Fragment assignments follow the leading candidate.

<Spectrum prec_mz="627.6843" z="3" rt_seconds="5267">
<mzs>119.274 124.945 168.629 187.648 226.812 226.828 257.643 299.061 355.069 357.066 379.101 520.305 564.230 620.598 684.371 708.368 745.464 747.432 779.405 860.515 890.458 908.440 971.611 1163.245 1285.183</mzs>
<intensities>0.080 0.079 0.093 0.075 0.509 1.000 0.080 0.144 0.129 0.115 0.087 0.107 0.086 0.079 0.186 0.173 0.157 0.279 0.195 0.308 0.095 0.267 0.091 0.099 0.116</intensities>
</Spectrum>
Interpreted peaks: 860.52 b6, 747.43 b5, 908.44 y8, 779.41 y7, 708.37 y6, 520.31 b2
Candidate: (tmtpro)-QSLGGLIEAYEAVAR
Confidence: fairly high
Elemental formula: C77[13C]7H138N20[15N]2O26; Monoisotopic mass: 1880.0328 Da; Bond coverage: 6 of 14; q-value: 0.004; Measured neutral mass: 1880.031 Da; Stretches of unproven order: Q1-S2, L3-G5, Y10-R15

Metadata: Proteolysis was carried out with trypsin. Analysis was carried out on Orbitrap Fusion Lumos.